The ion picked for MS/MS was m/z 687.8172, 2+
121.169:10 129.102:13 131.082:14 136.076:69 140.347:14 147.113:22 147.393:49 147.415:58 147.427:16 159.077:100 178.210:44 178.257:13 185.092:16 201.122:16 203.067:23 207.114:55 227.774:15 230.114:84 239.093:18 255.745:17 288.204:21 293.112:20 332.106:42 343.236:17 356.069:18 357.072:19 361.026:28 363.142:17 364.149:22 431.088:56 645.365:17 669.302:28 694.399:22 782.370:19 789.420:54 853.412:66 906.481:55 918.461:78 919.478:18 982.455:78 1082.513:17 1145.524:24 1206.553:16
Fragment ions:
159.077 → b2
230.114 → b3
918.461 → y8-CH4SO
982.455 → y8
136.076 → immonium Y
853.412 → y7
789.420 → y7-CH4SO
669.302 → y5
1145.524 → y9
364.149 → int. AYE
147.113 → y1
782.370 → y6
131.082 → a2
129.102 → y1-H2O
Proposed peptide: SAAYEALM(ox)EM(ox)VK
Probability correct: 0.99
Mods: oxidation on M8 and oxidation on M10
Chemical formula: C58H95N13O21S2
Theoretical neutral mass: 1373.6207 Da
Error: -0.6 ppm
Share of listed intensity explained: 47%
Bonds covered: 7 of 11
Neutral mass: 1373.620 Da

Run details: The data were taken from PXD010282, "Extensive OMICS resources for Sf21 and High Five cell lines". Species listed for the study: Spodoptera frugiperda and Trichoplusia ni. The sample: strain: High Five; material: cells; extract: tryptic peptides, high pH reversed-phase prefractionated; method: MaxQuant Andromeda peak list, HCD FTMS. For digestion, trypsin was used. These are deconvoluted peaks, so an ion of higher charge, the precursor included, can appear at its 1+ m/z.